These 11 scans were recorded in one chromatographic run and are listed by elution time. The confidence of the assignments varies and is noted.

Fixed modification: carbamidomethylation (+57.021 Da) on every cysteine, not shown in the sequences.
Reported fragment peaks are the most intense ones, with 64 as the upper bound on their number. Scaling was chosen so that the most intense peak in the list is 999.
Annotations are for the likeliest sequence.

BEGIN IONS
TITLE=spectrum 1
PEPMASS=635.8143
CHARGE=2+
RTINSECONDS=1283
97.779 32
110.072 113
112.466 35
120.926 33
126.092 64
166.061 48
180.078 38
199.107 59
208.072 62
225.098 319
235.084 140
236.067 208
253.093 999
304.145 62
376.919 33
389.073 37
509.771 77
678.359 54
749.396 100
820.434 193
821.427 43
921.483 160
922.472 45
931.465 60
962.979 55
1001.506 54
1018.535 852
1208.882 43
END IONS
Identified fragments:
y5 678.359
y6 +A 749.396
y7 +A 820.434
y8 +T 921.483
y9 +P 1018.535
y9++ 509.771
b2 +DH 253.093
y9-NH3 1001.506
b2-H2O 235.084
a2 225.098
int PT 199.107
immonium H 110.072
Suggested sequence: DHPTAATK[+56.0262]MSR
Confidence in the match: fair, 80%
Other contenders: something unlisted [speculative, 20%]

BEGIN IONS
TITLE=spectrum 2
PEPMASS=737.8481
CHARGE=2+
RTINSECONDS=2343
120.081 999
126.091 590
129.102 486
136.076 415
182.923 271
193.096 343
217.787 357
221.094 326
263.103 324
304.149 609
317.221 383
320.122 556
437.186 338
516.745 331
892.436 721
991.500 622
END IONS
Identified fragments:
y2 +K[+42.0106]K 317.221
y8 892.436
y9 +V 991.500
b2 +FD 263.103
b3 +G 320.122
y1-H2O 129.102
int GY-CO 193.096
int GY 221.094
immonium F 120.081
immonium K(ac)-NH3 126.091
immonium Y 136.076
Suggested sequence: FDGYVSDSATNK[+42.0106]K via the M+1 peak
Confidence in the match: good, 85%
Other contenders: something unlisted [speculative, 15%]
Modified residues: acetylation on K12
Residues whose order the peaks leave open: F1-D2, S6-N11, K12-K13

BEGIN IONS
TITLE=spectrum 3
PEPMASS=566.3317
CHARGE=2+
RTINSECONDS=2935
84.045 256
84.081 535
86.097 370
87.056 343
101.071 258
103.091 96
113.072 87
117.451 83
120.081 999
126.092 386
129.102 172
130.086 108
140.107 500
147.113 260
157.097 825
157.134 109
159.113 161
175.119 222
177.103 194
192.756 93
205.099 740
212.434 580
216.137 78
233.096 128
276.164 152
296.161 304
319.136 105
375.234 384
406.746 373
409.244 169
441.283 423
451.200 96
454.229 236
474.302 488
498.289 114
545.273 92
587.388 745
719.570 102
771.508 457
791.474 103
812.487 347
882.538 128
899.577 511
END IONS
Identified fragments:
y1 +R 175.119
y2 +T 276.164
y3 +V 375.234
y4 +V 474.302
y5 +L 587.388
y6 +K[+56.0262] 771.508
b2 +TM 233.096
b4 +QK[+56.0262] 545.273
y7-NH3 882.538
y7-H2O++ 441.283
a2 205.099
immonium Q-NH3 84.045
immonium L/I 86.097
immonium Q 101.071
Suggested sequence: TMQK[+56.0262]LVVTR
Confidence in the match: good, 90%
Modified residues: propionylation on K4
Precursor mass error: +0.6 ppm
Residues whose order the peaks leave open: T1-M2

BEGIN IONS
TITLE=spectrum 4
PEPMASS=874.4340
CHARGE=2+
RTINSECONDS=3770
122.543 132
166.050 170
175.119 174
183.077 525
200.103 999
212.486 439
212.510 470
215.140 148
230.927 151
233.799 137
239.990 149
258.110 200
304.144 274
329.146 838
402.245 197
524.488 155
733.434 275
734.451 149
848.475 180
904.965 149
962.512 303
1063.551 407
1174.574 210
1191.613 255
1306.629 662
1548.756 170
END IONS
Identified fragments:
y1 +R 175.119
y3 +NL 402.245
y5 +FK[+56.0262] 733.434
y6 +D 848.475
y7 +N 962.512
y8 +T 1063.551
y9 +Q 1191.613
y10 +D 1306.629
y12 +EI 1548.756
b2 +AQ 200.103
b3 +E 329.146
y9-NH3 1174.574
b2-NH3 183.077
int QE 258.110
Suggested sequence: AQEIDQTNDFK[+56.0262]NLR
Confidence in the match: good, 90%
Modified residues: propionylation on K11
Precursor mass error: -0.1 ppm
Residues whose order the peaks leave open: A1-Q2, F10-K11, N12-L13

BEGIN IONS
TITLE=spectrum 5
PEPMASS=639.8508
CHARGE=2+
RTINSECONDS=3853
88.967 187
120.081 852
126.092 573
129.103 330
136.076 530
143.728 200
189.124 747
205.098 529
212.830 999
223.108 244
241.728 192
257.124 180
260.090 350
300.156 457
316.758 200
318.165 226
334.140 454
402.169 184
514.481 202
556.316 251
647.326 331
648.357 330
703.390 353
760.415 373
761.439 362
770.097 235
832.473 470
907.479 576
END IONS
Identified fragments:
y5 648.357
y6 +L 761.439
y7 +A 832.473
b2 +FG 205.098
b3 +E 334.140
y1-H2O 129.103
int GEL 300.156
immonium F 120.081
Suggested sequence: FGELALTK[+56.0262]ESK
Confidence in the match: good, 85%
Other contenders: FGELALTKESK[+56.0262] [speculative, 5%]
Localization is not certain.
Modified residues: propionylation on K8
Precursor mass error: +0.3 ppm
Residues whose order the peaks leave open: F1-G2, T7-K11

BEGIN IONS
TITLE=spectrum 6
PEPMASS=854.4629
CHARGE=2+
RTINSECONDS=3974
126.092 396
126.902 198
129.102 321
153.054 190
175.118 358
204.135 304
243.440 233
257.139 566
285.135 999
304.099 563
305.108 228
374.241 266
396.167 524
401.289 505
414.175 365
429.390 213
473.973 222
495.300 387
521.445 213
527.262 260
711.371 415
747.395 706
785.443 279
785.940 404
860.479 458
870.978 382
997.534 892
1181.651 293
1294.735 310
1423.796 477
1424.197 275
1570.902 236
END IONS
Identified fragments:
y1 +R 175.118
y3 +LL 401.289
y7 747.395
y8 +L 860.479
y9 +H 997.534
y10 +K[+56.0262] 1181.651
y11 +L 1294.735
y12 +E 1423.796
y13++ +F 785.940
b2 +HF 285.135
b3 +E 414.175
b4 +L 527.262
b5 +K[+56.0262] 711.371
b3-H2O 396.167
a2 257.139
Suggested sequence: HFELK[+56.0262]HLSSGDLLR
Confidence in the match: good, 90%
Modified residues: propionylation on K5
Precursor mass error: +0.5 ppm
Residues whose order the peaks leave open: S8-D11

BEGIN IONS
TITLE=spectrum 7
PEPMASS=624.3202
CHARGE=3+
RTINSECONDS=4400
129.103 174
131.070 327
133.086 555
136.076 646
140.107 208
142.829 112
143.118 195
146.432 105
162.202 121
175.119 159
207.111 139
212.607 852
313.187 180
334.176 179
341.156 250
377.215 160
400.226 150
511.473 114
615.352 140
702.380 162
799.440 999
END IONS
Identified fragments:
y1 +R 175.119
y5 615.352
y6 +S 702.380
y7 +P 799.440
y7++ 400.226
b3 +GIY 334.176
a2 143.118
int AIQ 313.187
immonium Y 136.076
Suggested sequence: GIYAYGFEK[+42.0106]PSAIQQR via the M+1 peak
Confidence in the match: fair, 75%
Other contenders: something unlisted [speculative, 25%]

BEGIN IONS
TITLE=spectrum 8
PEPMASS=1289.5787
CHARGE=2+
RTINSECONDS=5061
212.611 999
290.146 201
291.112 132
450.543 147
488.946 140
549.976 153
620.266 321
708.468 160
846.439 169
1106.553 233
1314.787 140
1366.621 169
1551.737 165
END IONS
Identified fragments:
y2 +DR 290.146
y6 620.266
y8 +LI 846.439
y10 +PY 1106.553
Suggested sequence: GVNCIDYYSGGDK[+42.0106]PYLISGADDR via the M+1 peak
Confidence in the match: speculative, 30%
Other contenders: GVN[+0.9840]CIDYYSGGDK[+42.0106]PYLISGADDR [speculative, 30%]; something unlisted [tentative, 40%]
Either deamidation, or the instrument picked a heavier isotope.

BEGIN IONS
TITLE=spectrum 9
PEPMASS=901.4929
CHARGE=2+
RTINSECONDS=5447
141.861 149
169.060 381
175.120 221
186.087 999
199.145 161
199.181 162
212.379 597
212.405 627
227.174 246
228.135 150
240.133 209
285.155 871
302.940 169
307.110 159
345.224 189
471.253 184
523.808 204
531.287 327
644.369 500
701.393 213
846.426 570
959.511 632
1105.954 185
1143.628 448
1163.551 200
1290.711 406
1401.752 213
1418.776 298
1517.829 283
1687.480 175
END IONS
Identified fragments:
y1 +R 175.120
y3 +GI 345.224
y5 +GE 531.287
y6 +I 644.369
y8 +SD 846.426
y9 +L 959.511
y10 +K[+56.0262] 1143.628
y11 +F 1290.711
y12 +Q 1418.776
y13 +V 1517.829
b2 +GQ 186.087
b3 +V 285.155
y9-H2O++ 471.253
y12-NH3 1401.752
b2-NH3 169.060
int VV 199.145
int QV 228.135
Suggested sequence: GQVVQFK[+56.0262]LSDIGEGIR
Confidence in the match: good, 90%
Modified residues: propionylation on K7
Precursor mass error: -1.2 ppm
Residues whose order the peaks leave open: G1-Q2, S9-D10, G12-E13, G14-I15

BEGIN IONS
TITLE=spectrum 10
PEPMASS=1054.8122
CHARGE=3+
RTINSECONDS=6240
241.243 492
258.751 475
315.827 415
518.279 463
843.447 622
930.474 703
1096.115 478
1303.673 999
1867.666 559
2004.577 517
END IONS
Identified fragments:
y4 518.279
y7 +PDI 843.447
y8 +S 930.474
y11 +PYL 1303.673
Suggested sequence: DIYYN[+0.9840]NMEEICGGEK[+42.0106]PYLSPDILEEK
Confidence in the match: speculative, 30%
Other contenders: DIYYNN[+0.9840]MEEICGGEK[+42.0106]PYLSPDILEEK [speculative, 30%]; something unlisted [tentative, 40%]

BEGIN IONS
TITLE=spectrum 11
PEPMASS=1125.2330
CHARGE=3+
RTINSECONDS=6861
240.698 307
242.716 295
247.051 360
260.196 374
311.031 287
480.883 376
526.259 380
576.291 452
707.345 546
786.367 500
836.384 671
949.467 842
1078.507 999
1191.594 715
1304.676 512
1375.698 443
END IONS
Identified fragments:
y2 +LK 260.196
y5 +NSD 576.291
y6 +M 707.345
y7 +E 836.384
y8 +L 949.467
y9 +E 1078.507
y10 +L 1191.594
y11 +L 1304.676
y12 +A 1375.698
Suggested sequence: IVK[+42.0106]PN[+0.9840]GEKPDEFESGISQALLELEMNSDLK
Confidence in the match: speculative, 35%
Other contenders: IVK[+42.0106]PNGEKPDEFESGISQALLELEMNSDLK via the M+1 peak [speculative, 35%]; IVKPNGEK[+42.0106]PDEFESGISQALLELEMNSDLK via the M+1 peak [speculative, 15%]

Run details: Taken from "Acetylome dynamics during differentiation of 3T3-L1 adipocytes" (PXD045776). Source organism: Mus musculus. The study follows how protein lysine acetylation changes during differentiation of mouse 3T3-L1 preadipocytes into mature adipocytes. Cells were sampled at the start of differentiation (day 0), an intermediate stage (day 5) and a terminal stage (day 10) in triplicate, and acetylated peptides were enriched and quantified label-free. Sample details: strain: 3T3-L1; material: differentiating adipocyte cells; extract: acetyl-lysine peptide immunoaffinity enrichment. The proteins underwent trypsin digestion. Note that the instrument was Q Exactive HF.